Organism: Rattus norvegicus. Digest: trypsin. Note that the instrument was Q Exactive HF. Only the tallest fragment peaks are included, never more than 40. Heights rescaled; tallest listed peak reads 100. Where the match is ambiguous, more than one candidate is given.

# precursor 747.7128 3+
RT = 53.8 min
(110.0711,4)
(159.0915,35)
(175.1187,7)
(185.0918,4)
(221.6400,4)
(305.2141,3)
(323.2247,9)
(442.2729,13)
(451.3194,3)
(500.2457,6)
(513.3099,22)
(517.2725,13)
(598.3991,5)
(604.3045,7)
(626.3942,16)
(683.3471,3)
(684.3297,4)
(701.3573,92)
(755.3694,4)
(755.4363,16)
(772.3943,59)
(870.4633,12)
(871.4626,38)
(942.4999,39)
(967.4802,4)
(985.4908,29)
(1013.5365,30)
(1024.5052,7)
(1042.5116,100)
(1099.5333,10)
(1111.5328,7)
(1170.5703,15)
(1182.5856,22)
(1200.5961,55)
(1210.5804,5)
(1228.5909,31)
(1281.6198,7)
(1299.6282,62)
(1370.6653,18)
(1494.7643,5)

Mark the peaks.
* 175.12 = y1
* 517.27 = y5
* 604.30 = y6
* 701.36 = y7
* 772.39 = y8
* 871.46 = y9
* 942.50 = y10
* 1013.54 = y11
* 442.27 = b1
* 221.64 = b1(2+)
* 513.31 = b2
* 626.39 = b3
* 755.44 = b4
* 870.46 = b5
* 985.49 = b6
* 1042.51 = b7
* 1228.59 = b8
* 1299.63 = b9
* 1370.67 = b10
* 500.25 = y5-17
* 683.35 = y7-18
* 684.33 = y7-17
* 755.37 = y8-17
* 1182.59 = y12-17
* 967.48 = b6-18
* 1024.51 = b7-18
* 1210.58 = b8-18
* 1281.62 = b9-18
* 598.40 = a3
* 1200.60 = a8
* 185.09 = int PS
* 110.07 = Imm-H
* 159.09 = Imm-W
* 305.21 = intact tag

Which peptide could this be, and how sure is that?
(+304.21)-HALEDDGWAAVAPSPSSAR
Posterior probability: 0.99
Close rivals: none

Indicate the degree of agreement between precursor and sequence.
The theoretical value, m/z 747.7122, yields a relative error of +0.9 ppm.

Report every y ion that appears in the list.
y1, y5, y6, y7, y8, y9, y10 and y11.

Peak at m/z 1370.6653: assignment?
The signal at m/z 1370.6653 corresponds to b10, namely the first 10 residues (HALEDDGWAA), charge 1+.

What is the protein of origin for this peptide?
CDC42 effector protein (Rho GTPase binding) 4 (Predicted), isoform CRA_a (Cdc42ep4, A0A8I5Y758), residues 273 to 291.